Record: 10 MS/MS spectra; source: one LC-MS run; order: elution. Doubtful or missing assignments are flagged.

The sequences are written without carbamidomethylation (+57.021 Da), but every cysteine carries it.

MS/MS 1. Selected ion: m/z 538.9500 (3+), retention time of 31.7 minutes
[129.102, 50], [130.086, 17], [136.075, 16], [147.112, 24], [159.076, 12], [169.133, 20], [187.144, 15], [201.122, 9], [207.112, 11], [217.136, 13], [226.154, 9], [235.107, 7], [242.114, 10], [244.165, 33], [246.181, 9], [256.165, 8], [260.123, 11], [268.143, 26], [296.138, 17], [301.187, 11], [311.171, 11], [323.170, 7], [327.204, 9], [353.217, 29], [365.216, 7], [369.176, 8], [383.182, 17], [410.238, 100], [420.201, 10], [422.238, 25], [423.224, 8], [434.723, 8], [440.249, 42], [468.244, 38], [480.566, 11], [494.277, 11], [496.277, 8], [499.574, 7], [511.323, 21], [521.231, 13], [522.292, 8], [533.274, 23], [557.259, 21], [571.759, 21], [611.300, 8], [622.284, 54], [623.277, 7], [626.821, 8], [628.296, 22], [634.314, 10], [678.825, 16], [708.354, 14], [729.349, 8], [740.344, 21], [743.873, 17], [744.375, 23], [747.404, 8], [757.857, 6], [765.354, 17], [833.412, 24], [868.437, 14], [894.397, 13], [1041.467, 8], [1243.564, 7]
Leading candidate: KAYAEALKEN(deam)SYVK, 0.99
Molecular formula: C73H115N17O24; Calculated mass: 1613.8301 Da; Bond coverage: 10 of 13; Measured neutral mass: 1613.828 Da
Peak annotations: 147.11 y1, 246.18 y2, 496.28 y4, 611.30 y5, 740.34 y6, 868.44 y7, 434.72 y7^2, 626.82 y11^2, 708.35 y12^2, 743.87 y13^2, 634.31 b6, 747.40 b7, 129.10 y1-18, 130.09 y1-17, 533.27 prec-17^3, 136.08 Imm-Y, 744.38 y13^2+i

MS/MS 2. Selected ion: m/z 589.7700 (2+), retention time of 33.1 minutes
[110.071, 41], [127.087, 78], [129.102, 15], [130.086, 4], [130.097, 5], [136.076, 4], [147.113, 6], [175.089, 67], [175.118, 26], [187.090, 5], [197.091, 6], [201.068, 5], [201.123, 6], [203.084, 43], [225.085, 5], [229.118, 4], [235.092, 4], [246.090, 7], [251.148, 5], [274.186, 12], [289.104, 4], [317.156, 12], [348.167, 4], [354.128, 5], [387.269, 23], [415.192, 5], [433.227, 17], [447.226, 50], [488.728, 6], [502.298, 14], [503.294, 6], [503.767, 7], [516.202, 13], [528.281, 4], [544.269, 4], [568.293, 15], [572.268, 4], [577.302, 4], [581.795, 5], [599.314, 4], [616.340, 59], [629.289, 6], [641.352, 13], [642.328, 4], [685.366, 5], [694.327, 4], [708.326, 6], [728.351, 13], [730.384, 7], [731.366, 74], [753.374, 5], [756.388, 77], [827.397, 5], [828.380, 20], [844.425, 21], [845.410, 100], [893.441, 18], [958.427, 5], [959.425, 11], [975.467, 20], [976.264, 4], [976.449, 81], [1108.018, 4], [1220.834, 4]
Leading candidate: AMMNN(deam)NDLVR, 0.98
Molecular formula: C46H79N15O17S2; Calculated mass: 1177.5220 Da; Bond coverage: 8 of 9; Measured neutral mass: 1177.525 Da
Peak annotations: 175.12 y1, 274.19 y2, 387.27 y3, 502.30 y4, 616.34 y5, 731.37 y6, 845.41 y7, 976.45 y8, 488.73 y8^2, 203.08 b2, 599.31 y5-17, 827.40 y7-18, 828.38 y7-17, 959.43 y8-17, 175.09 a2, 201.12 int(DL-28), 229.12 int(DL), 246.09 int(MN)

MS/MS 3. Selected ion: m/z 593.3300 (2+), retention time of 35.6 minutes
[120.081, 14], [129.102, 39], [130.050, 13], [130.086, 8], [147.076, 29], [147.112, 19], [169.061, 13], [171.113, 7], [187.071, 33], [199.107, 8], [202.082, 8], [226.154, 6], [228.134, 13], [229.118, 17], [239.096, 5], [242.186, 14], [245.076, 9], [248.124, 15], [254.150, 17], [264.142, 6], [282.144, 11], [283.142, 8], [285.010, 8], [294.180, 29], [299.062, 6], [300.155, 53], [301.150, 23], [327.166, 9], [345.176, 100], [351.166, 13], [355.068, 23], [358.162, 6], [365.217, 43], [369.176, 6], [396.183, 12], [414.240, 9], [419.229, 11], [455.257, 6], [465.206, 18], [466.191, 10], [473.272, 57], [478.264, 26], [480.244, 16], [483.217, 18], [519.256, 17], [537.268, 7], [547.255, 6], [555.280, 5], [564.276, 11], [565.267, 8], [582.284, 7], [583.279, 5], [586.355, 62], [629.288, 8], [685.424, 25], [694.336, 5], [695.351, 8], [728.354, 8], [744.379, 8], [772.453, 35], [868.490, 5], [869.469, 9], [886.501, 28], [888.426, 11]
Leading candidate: EGLNSVIKPTQ, 0.90
Molecular formula: C51H88N14O18; Calculated mass: 1184.6401 Da; Bond coverage: 9 of 10; Measured neutral mass: 1184.645 Da
Peak annotations: 147.08 y1, 248.12 y2, 345.18 y3, 473.27 y4, 586.36 y5, 685.42 y6, 772.45 y7, 886.50 y8, 187.07 b2, 300.16 b3, 130.05 y1-17, 327.17 y3-18, 455.26 y4-18, 868.49 y8-18, 869.47 y8-17, 169.06 b2-18, 282.14 b3-18, 396.18 b4-18, 483.22 b5-18, 582.28 b6-18, 171.11 int(GL), 199.11 int(PT), 202.08 int(NS), 226.15 int(KP), 228.13 int(LN), 242.19 int(IK), 283.14 int(NSV-18), 301.15 int(NSV)

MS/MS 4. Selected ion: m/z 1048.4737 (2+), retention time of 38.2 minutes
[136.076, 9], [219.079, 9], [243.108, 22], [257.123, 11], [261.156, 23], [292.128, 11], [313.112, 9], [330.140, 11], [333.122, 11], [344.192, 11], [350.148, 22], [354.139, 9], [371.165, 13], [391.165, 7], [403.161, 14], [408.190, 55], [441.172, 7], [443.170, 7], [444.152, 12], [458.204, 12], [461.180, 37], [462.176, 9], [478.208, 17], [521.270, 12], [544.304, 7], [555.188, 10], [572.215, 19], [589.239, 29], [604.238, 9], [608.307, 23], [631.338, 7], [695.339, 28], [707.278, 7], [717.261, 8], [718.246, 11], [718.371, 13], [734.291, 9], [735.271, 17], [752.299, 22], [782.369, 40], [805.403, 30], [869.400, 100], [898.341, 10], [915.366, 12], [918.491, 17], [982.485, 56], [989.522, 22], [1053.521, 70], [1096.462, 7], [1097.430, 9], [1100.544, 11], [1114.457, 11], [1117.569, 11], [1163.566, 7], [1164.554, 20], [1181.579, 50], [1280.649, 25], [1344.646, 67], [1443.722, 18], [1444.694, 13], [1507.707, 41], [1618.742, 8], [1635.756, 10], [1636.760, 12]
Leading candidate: MSNQQYYQALSSSSIM(ox)NK, 0.99
Molecular formula: C87H138N24O32S2; Calculated mass: 2094.9350 Da; Bond coverage: 15 of 17; Measured neutral mass: 2094.933 Da
Peak annotations: 261.16 y2, 408.19 y3, 521.27 y4, 608.31 y5, 695.34 y6, 782.37 y7, 869.40 y8, 982.49 y9, 1053.52 y10, 1181.58 y11, 1344.65 y12, 1507.71 y13, 1635.76 y14, 219.08 b2, 333.12 b3, 461.18 b4, 589.24 b5, 752.30 b6, 915.37 b7, 1114.46 b9, 344.19 y3-64, 391.17 y3-17, 544.30 y5-64, 631.34 y6-64, 718.37 y7-64, 805.40 y8-64, 918.49 y9-64, 989.52 y10-64, 1163.57 y11-18, 1164.55 y11-17, 1280.65 y12-64, 1618.74 y14-17, 443.17 b4-18, 444.15 b4-17, 572.22 b5-17, 734.29 b6-18, 735.27 b6-17, 898.34 b7-17, 1097.43 b9-17, 243.11 int(NQ), 257.12 int(QQ), 292.13 int(QY), 330.14 int(SNQ), 371.17 int(NQQ), 136.08 Imm-Y, 1636.76 y14+i

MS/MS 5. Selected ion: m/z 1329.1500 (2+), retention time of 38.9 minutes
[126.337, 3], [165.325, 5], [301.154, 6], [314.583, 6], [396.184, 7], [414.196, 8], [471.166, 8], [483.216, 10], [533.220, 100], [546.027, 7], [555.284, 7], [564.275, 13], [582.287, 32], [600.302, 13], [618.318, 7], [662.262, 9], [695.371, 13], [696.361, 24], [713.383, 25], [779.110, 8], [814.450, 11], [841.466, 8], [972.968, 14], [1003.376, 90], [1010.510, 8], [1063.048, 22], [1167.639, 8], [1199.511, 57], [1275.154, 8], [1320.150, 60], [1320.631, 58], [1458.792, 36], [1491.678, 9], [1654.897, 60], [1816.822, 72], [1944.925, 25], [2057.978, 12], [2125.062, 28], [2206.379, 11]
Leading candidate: EGLNSVIKPTQYKPVPDEEPNSTD, 0.90
Molecular formula: C115H181N29O43; Calculated mass: 2656.2868 Da; Bond coverage: 9 of 23; Measured neutral mass: 2656.285 Da
Peak annotations: 533.22 y5, 662.26 y6, 1003.38 y9, 1199.51 y11, 1816.82 y16, 1944.93 y17, 972.97 y17^2, 2057.98 y18, 414.20 b4, 600.30 b6, 713.38 b7, 841.47 b8, 1167.64 b11, 1458.79 b13, 1654.90 b15, 2125.06 b19, 1063.05 b19^2, 396.18 b4-18, 483.22 b5-18, 582.29 b6-18, 695.37 b7-18, 696.36 b7-17, 1320.15 prec-18^2, 1320.63 prec-17^2

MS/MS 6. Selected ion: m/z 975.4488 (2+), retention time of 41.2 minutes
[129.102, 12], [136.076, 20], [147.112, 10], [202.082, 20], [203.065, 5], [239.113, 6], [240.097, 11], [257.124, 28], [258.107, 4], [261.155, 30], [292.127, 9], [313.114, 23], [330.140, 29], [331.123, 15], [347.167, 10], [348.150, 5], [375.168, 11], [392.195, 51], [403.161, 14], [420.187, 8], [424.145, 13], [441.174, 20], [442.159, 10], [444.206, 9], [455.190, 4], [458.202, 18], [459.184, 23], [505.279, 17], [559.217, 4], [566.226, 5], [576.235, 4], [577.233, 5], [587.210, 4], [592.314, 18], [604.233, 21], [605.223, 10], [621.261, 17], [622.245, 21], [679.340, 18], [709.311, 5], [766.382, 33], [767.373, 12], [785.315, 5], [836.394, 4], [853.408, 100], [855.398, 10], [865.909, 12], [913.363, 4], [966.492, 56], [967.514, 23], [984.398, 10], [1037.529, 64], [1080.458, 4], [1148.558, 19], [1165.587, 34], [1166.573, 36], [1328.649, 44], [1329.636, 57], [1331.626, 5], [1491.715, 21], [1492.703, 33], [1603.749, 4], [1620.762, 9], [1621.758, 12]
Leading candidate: SNQQ(deam)YYQALSSSSIMNK, 0.70 or SN(deam)QQYYQALSSSSIMNK, 0.20 or SNQ(deam)QYYQALSSSSIMNK, 0.05
Too few site-determining ions to place the modification firmly.
Measured neutral mass: 1948.883 Da
Peak annotations under the best match: 147.11 y1, 261.16 y2, 392.20 y3, 505.28 y4, 592.31 y5, 679.34 y6, 766.38 y7, 853.41 y8, 966.49 y9, 1037.53 y10, 1165.59 y11, 1328.65 y12, 1491.72 y13, 1620.76 y14, 202.08 b2, 330.14 b3, 459.18 b4, 622.25 b5, 785.32 b6, 913.36 b7, 984.40 b8, 129.10 y1-18, 375.17 y3-17, 1148.56 y11-17, 865.91 y15-18^2, 313.11 b3-17, 441.17 b4-18, 442.16 b4-17, 604.23 b5-18, 605.22 b5-17, 1080.46 b9-17, 258.11 int(QQ(deam)), 292.13 int(YQ), 455.19 int(YYQ), 136.08 Imm-Y, 1621.76 y14+i

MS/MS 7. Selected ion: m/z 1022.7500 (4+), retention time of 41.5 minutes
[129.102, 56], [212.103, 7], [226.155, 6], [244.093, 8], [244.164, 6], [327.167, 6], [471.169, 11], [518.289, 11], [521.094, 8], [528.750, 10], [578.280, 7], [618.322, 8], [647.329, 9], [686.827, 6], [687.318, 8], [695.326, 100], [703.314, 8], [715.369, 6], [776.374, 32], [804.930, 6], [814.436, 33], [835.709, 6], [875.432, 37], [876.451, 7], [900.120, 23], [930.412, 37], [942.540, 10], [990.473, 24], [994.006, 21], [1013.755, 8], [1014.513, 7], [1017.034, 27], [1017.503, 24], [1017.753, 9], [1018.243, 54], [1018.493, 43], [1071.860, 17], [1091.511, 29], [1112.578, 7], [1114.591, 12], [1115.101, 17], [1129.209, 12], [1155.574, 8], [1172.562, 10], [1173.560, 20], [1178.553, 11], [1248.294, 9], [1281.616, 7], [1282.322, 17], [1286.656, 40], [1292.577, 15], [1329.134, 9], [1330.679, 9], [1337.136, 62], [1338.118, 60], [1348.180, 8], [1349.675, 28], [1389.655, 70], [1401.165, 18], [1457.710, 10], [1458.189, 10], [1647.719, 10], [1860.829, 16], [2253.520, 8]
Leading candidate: SIMNKEGLNSVIKPTQYKPVPDEEPNSTDVEETLER isolated at M+1, 0.45 or SIMNKEGLN(deam)SVIKPTQYKPVPDEEPNSTDVEETLER, 0.25 or SIMN(deam)KEGLNSVIKPTQYKPVPDEEPNSTDVEETLER, 0.15
Measured neutral mass: 4086.971 Da (M+1 peak)
Peak annotations under the best match: 518.29 y4, 647.33 y5, 776.37 y6, 875.43 y7, 990.47 y8, 1091.51 y9, 1178.55 y10, 1292.58 y11, 1389.66 y12, 695.33 y12^2, 1647.72 y14, 930.41 y16^2, 1337.14 y23^2, 1401.17 y24^2, 1457.71 y25^2, 1173.56 b11, 1286.66 b12, 1114.59 b20^2, 1349.68 b24^2, 900.12 b24^3, 686.83 y12-17^2, 528.75 b10-18^2, 1155.57 b11-18, 578.28 b11-18^2, 1018.24 prec-17^4, 212.10 int(PN), 226.16 int(KP), 471.17 int(PDEE), 618.32 int(PTQYK), 715.37 int(PTQYKP), 1018.49 prec-17^4+i, 1115.10 b20^2+i

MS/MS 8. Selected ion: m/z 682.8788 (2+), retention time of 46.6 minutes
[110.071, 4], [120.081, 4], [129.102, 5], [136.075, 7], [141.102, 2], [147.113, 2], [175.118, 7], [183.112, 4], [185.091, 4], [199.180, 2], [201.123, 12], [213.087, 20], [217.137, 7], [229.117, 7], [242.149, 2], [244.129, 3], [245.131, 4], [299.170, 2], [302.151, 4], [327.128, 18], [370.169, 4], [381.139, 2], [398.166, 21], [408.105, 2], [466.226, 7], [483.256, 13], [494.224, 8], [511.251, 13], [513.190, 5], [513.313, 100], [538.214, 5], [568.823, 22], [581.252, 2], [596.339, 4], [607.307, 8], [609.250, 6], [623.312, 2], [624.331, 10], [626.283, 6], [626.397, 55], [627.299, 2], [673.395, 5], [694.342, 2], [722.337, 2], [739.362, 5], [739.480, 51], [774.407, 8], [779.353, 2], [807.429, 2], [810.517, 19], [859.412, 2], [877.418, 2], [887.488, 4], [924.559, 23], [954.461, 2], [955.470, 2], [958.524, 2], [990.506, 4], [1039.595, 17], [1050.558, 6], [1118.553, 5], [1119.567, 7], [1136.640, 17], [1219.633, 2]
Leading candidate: LDPDNALLPAGLR, 0.99
Molecular formula: C60H101N17O19; Calculated mass: 1363.7460 Da; Bond coverage: 8 of 12; Measured neutral mass: 1363.743 Da
Peak annotations: 175.12 y1, 513.31 y5, 626.40 y6, 739.48 y7, 810.52 y8, 924.56 y9, 1039.60 y10, 1136.64 y11, 568.82 y11^2, 229.12 b2, 739.36 b7, 538.21 b5-17, 609.25 b6-17, 722.34 b7-17, 201.12 a2, 185.09 int(DP-28), 213.09 int(DP), 242.15 int(AGL), 299.17 int(NAL), 327.13 int(PDN), 398.17 int(PDNA), 511.25 int(PDNAL), 624.33 int(PDNALL)

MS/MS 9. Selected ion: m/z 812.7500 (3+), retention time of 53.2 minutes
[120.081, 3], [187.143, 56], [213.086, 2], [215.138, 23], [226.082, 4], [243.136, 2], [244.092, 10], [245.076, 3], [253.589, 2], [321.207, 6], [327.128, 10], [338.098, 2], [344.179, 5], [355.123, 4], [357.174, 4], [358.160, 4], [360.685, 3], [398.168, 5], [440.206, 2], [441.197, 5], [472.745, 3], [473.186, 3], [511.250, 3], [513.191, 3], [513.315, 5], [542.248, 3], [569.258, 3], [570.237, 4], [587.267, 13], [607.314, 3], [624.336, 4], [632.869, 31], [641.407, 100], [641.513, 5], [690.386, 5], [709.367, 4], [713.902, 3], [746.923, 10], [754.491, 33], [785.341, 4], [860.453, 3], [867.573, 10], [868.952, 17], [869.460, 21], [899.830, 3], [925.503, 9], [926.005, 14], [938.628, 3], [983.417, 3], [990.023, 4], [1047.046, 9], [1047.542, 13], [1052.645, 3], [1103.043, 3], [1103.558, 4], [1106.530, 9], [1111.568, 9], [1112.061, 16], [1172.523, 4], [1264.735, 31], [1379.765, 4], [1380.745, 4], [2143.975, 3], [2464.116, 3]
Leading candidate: TLENELDELDPDNALLPAGLRQ, 0.90
Molecular formula: C104H170N28O39; Calculated mass: 2435.2180 Da; Bond coverage: 9 of 21; Measured neutral mass: 2435.228 Da
Peak annotations: 1052.65 y10, 1264.74 y12, 632.87 y12^2, 1379.77 y13, 690.39 y13^2, 746.92 y14^2, 868.95 y16^2, 925.50 y17^2, 990.02 y18^2, 1047.05 y19^2, 1111.57 y20^2, 215.14 b2, 344.18 b3, 587.27 b5, 1172.52 b10, 624.34 y6-17, 860.45 y16-17^2, 1103.04 y20-17^2, 440.21 b4-18, 441.20 b4-17, 569.26 b5-18, 570.24 b5-17, 187.14 a2, 869.46 y16^2+i, 926.01 y17^2+i, 1047.54 y19^2+i, 1112.06 y20^2+i

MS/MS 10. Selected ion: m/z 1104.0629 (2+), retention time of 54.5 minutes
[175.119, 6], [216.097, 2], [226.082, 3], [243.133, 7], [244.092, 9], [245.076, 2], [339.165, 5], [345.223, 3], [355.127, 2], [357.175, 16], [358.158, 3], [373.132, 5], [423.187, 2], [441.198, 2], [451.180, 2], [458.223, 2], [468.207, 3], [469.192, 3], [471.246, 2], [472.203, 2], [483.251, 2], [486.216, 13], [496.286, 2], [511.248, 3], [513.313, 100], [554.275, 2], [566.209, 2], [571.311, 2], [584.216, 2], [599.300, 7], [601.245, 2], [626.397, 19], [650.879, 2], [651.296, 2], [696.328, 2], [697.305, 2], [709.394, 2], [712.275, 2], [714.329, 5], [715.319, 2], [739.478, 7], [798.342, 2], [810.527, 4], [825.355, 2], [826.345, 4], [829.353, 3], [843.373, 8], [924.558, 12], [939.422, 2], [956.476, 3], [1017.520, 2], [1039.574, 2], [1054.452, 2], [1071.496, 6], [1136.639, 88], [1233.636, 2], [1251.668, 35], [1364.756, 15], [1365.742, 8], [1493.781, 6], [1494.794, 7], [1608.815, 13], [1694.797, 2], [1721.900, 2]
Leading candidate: LENELDELDPDNALLPAGLR, 0.99
Molecular formula: C95H155N25O35; Calculated mass: 2206.1117 Da; Bond coverage: 16 of 19; Measured neutral mass: 2206.111 Da
Peak annotations: 175.12 y1, 345.22 y3, 513.31 y5, 626.40 y6, 739.48 y7, 810.53 y8, 924.56 y9, 1039.57 y10, 1136.64 y11, 1251.67 y12, 1364.76 y13, 1493.78 y14, 1608.82 y15, 1721.90 y16, 243.13 b2, 357.18 b3, 486.22 b4, 599.30 b5, 714.33 b6, 843.37 b7, 1071.50 b9, 1694.80 b15, 496.29 y5-17, 1233.64 y12-18, 339.17 b3-18, 468.21 b4-18, 469.19 b4-17, 696.33 b6-18, 697.31 b6-17, 825.36 b7-18, 826.35 b7-17, 939.42 b8-17, 1054.45 b9-17, 458.22 a4, 216.10 int(EN-28), 226.08 int(EN-18), 244.09 int(EN), 245.08 int(DE), 358.16 int(ELD), 373.13 int(ENE), 441.20 int(LDPD), 471.25 int(LDEL), 472.20 int(NELD), 511.25 int(PDNAL), 1494.79 y14+i

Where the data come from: Taxonomy: Homo sapiens. Peptide fragmentation: HCD.